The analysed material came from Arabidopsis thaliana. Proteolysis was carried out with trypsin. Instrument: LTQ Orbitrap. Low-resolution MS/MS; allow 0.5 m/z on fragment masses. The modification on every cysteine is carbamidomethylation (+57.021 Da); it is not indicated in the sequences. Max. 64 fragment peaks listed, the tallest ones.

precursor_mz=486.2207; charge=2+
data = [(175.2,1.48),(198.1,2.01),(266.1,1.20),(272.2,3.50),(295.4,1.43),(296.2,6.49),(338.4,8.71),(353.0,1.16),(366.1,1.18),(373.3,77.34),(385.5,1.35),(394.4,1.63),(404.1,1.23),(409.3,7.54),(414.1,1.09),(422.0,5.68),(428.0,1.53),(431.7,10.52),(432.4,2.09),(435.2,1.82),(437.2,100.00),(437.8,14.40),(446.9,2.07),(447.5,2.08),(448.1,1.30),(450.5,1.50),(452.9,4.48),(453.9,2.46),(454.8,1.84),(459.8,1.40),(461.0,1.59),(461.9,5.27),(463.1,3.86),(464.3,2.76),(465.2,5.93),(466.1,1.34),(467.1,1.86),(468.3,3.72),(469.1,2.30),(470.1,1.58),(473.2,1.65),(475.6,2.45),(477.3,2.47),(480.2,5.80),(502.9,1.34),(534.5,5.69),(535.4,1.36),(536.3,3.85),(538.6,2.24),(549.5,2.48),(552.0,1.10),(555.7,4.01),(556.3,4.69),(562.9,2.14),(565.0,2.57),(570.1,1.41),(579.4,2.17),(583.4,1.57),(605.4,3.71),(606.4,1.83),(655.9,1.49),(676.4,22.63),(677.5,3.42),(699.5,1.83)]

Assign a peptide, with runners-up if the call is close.
GAS(ph)PVAAYR
Confidence: near certain, 99%

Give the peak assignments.
338.4 y2
409.3 y3
480.2 y4
579.4 y5
676.4 y6
296.2 b3
373.3 y7-H3PO4++
198.1 b3-H3PO4
465.2 b6-H3PO4
536.3 b7-H3PO4
437.2 precursor-H3PO4++
466.1 b6-H3PO4 M+1
677.5 y6 M+1

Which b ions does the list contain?
b3.